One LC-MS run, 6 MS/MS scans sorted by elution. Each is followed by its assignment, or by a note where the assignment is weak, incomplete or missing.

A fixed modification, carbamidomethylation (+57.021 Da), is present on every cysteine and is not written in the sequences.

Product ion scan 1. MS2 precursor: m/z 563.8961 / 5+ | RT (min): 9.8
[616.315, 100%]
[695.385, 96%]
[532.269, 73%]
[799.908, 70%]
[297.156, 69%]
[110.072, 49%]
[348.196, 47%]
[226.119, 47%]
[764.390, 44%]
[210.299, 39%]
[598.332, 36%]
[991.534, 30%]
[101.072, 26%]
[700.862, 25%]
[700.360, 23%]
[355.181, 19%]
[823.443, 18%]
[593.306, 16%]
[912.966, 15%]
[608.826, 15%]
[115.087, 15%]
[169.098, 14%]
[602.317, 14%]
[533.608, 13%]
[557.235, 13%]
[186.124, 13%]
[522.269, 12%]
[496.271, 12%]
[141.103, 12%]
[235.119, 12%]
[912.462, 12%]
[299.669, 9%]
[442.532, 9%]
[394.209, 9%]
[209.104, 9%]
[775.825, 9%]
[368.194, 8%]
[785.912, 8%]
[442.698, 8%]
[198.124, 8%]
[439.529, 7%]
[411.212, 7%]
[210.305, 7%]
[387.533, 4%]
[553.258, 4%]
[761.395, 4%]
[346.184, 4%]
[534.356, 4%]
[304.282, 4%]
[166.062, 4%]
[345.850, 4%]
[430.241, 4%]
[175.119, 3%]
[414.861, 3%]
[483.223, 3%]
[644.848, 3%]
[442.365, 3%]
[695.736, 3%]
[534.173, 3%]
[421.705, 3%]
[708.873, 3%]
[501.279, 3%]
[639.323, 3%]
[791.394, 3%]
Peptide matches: {"HAHHRPQAQPAPAQAPQPAQPPATGPR at M+1": "90%"}
Peak assignments: 101.072: Q immonium; 110.072: H immonium; 141.103: internal PA-CO; 169.098: internal PA; 175.119: y1; 198.124: internal PQ-CO; 209.104: b2; 226.119: internal PQ; 297.156: internal PQA; 299.669: y6²⁺; 348.196: y7²⁺; 355.181: b9³⁺; 368.194: internal AQPA; 387.533: b10³⁺; 394.209: internal QPAP; 411.212: b11³⁺; 430.241: y4; 483.223: b4; 496.271: y10²⁺; 501.279: y5; 522.269: internal PQAQP; 532.269: b9²⁺; 533.608: b15³⁺; 593.306: internal PQAQPA; 598.332: y6; 608.826: y12²⁺; 616.315: b11²⁺; 639.323: b5; 695.385: y7; 700.360: b13²⁺; 700.862: b13²⁺ 13C; 764.390: b14²⁺; 791.394: b15-NH3²⁺; 799.908: b15²⁺; 823.443: y8; 912.462: b17²⁺; 912.966: b17²⁺ 13C; 991.534: y10

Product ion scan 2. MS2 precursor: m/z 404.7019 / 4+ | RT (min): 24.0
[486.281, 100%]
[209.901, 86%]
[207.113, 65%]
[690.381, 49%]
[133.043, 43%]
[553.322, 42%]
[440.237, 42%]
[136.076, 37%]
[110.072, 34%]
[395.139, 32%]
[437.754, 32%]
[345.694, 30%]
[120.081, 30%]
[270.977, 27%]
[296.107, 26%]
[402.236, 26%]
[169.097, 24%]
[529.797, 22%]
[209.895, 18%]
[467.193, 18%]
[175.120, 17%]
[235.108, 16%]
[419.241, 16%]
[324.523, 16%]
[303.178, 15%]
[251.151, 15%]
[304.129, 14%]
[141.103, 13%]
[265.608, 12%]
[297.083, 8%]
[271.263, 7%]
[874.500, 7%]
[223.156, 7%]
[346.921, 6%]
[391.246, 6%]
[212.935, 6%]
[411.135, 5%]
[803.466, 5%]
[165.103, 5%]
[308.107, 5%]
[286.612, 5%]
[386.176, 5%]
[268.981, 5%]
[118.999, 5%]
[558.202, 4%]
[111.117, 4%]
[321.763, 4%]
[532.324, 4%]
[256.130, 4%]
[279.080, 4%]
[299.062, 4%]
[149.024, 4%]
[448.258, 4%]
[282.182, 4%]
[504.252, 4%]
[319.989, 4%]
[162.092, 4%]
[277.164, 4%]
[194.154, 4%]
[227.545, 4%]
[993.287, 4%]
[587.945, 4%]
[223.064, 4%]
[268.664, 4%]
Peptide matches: {"SFCYSPALHIHQR": "99%"}
Peak assignments: 110.072: H immonium; 120.081: F immonium; 133.043: C(cam) immonium; 136.076: Y immonium; 141.103: internal PA-CO; 169.097: internal PA; 175.120: y1; 207.113: a2; 223.156: internal LH-CO; 235.108: b2; 251.151: internal LH; 256.130: internal SPA; 277.164: y4²⁺; 282.182: internal PAL; 303.178: y2; 308.107: internal FC; 324.523: y8³⁺; 345.694: y5²⁺; 395.139: b3; 402.236: y6²⁺; 411.135: internal CYS; 419.241: internal PALH; 437.754: y7²⁺; 440.237: y3; 486.281: y8²⁺; 529.797: y9²⁺; 532.324: internal PALHI; 553.322: y4; 558.202: b4; 690.381: y5; 803.466: y6; 874.500: y7

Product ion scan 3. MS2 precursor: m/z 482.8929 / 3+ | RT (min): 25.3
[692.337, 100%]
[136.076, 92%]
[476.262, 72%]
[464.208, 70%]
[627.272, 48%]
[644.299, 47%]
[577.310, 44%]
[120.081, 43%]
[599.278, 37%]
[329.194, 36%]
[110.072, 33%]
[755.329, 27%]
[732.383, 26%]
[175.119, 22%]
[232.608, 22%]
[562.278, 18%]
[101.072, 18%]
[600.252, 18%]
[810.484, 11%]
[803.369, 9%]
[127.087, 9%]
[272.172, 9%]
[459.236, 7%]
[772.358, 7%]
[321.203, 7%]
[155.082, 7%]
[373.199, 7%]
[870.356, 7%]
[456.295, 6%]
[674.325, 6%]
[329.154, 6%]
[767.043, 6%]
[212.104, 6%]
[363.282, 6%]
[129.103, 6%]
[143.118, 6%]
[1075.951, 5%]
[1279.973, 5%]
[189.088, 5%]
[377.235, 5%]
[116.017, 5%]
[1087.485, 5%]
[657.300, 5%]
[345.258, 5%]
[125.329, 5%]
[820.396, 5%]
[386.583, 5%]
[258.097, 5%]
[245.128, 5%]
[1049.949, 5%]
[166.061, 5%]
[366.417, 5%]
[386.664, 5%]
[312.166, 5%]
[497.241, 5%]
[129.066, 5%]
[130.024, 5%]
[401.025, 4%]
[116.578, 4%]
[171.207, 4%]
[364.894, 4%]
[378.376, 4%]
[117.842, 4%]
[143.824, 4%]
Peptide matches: {"RFCYQN(+0.98)TFGPR": "99%"}
Peak assignments: 101.072: Q immonium; 120.081: F immonium; 127.087: internal GP-CO; 136.076: Y immonium; 155.082: internal GP; 175.119: y1; 232.608: b3²⁺; 272.172: y2; 312.166: y3-NH3; 329.194: y3; 459.236: y4-NH3; 464.208: b3; 476.262: y4; 577.310: y5; 599.278: a4; 627.272: b4; 674.325: y6-H2O; 692.337: y6; 755.329: b5; 803.369: y7-NH3; 820.396: y7; 870.356: b6

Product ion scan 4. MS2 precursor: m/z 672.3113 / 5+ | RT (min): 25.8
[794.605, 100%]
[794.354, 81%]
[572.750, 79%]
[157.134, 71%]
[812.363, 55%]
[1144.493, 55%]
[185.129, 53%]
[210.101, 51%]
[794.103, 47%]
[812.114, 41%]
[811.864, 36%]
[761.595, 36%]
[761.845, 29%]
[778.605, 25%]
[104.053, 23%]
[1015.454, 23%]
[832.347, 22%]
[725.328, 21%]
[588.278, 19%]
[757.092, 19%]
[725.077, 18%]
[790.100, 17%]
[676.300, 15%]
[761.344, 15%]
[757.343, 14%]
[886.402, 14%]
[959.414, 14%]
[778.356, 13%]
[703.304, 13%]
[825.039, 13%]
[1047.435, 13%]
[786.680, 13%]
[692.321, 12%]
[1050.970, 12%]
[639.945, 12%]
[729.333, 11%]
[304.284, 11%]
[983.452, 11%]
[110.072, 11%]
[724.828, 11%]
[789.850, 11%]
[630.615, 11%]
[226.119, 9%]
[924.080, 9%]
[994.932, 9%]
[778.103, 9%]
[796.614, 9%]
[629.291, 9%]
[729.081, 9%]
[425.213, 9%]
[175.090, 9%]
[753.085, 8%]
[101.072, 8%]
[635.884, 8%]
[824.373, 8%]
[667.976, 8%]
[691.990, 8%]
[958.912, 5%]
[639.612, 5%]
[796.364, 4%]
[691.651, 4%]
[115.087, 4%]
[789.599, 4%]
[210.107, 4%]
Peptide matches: {"LAMEQQWLHGHPHM(+15.99)HGGHLPSQEDYYSR": "55%", "LAM(+15.99)EQQWLHGHPHMHGGHLPSQEDYYSR": "35%"}
Same sequence; the site is what is uncertain.
Peak assignments (first sequence): 101.072: Q immonium; 104.053: M immonium; 110.072: H immonium; 157.134: a2; 185.129: b2; 425.213: y3; 572.750: y9²⁺; 588.278: y4; 629.291: y10²⁺; 676.300: y17³⁺; 703.304: y5; 786.680: y20³⁺; 824.373: y21³⁺; 832.347: y6; 886.402: y22³⁺; 924.080: b24³⁺; 1047.435: y8; 1050.970: b18²⁺; 1144.493: y9

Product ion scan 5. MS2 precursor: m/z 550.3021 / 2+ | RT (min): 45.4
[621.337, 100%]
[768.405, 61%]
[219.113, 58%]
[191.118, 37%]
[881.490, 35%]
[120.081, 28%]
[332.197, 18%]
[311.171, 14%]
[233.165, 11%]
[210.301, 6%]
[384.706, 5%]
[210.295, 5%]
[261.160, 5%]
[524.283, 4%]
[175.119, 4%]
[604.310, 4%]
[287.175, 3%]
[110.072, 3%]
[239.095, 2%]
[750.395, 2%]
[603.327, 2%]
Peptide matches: {"AFIFPSYVR": "99%"}
Peak assignments: 120.081: F immonium; 175.119: y1; 191.118: a2; 219.113: b2; 233.165: internal FI-CO; 261.160: internal FI; 311.171: y5²⁺; 332.197: b3; 384.706: y6²⁺; 524.283: y4; 603.327: y5-H2O; 604.310: y5-NH3; 621.337: y5; 750.395: y6-H2O; 768.405: y6; 881.490: y7

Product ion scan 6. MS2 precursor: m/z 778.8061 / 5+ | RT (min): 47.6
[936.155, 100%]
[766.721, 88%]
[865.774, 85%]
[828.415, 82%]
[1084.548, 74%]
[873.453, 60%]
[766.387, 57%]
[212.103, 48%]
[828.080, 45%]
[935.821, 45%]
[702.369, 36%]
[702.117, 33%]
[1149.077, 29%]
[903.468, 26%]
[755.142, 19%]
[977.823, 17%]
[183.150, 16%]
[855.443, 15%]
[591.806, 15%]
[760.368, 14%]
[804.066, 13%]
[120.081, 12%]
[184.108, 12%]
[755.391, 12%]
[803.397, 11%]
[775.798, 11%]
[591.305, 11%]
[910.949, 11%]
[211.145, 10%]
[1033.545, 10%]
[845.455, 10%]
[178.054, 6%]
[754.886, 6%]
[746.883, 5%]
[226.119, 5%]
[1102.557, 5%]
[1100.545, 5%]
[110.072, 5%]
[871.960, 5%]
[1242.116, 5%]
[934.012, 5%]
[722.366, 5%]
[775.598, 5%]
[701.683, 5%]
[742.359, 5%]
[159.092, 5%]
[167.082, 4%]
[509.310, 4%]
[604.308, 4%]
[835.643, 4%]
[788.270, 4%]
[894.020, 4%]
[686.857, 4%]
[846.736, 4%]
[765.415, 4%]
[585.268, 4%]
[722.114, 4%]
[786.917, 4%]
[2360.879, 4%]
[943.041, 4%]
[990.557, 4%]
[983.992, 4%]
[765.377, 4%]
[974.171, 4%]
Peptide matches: {"FPYPPGTLPNPLLGQPPHEHEMLRHPVFGTPYPR at M+1": "85%"}
Peak assignments: 110.072: H immonium; 120.081: F immonium; 183.150: internal LP-CO; 184.108: internal PN-CO; 211.145: internal LP; 212.103: internal PN; 226.119: internal QP; 509.310: internal PLLGQ; 701.683: y17³⁺; 742.359: b7-H2O; 760.368: b7; 766.387: y19³⁺; 766.721: y19³⁺ 13C; 828.080: y21³⁺; 828.415: y21³⁺ 13C; 845.455: a8; 855.443: b8-H2O; 865.774: y22³⁺; 873.453: b8; 903.468: y23³⁺; 935.821: y24³⁺; 936.155: y24³⁺ 13C; 1033.545: y9; 1084.548: b10; 1100.545: y18²⁺; 1149.077: y19²⁺

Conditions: Species of origin: Homo sapiens. Sample conditions: strain: U2OS; material: cells; method: Q Exactive HF; fraction: F6. For digestion, trypsin was used. The fragments were produced by HCD.